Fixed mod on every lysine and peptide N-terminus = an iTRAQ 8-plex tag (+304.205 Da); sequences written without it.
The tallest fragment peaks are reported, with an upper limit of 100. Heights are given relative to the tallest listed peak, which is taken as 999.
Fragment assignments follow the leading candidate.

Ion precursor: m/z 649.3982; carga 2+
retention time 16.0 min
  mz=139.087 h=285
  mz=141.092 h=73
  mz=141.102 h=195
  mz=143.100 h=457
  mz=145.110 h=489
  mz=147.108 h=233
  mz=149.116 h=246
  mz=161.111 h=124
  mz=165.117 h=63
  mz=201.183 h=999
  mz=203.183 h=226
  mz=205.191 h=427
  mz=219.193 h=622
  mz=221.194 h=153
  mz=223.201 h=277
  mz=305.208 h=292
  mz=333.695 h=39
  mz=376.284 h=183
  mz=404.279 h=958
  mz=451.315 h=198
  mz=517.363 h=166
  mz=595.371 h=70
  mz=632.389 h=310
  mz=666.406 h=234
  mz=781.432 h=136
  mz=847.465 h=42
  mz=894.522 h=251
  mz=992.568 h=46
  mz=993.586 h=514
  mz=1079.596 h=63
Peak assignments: 451.32: y1 +K; 595.37: y3 +SG; 666.41: y4 +A; 781.43: y5 +D; 894.52: y6 +I; 404.28: b1 +V; 517.36: b2 +I; 632.39: b3 +D; 376.28: a1
ID: VIDASGK
Match probability: 0.99
Close rivals: none found
Chemical formula: C43[13C]14H100N14[15N]2O17
Mass error: -3.4 ppm
Bond coverage: 5 of 6
Order taken from the database: S5-G6

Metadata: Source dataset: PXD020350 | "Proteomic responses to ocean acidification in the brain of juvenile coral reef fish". Biological source: Acanthochromis polyacanthus. Sample conditions: material: whole brain; time: juvenile, 5 weeks old; extract: protein, tryptic peptides, SCX fractionated; mixed channels: control and elevated CO2 (short-term, long-term, inter-generational) for sensitive and tolerant parental phenotypes. Digestion was done with trypsin. The peptides were measured on Q Exactive HF.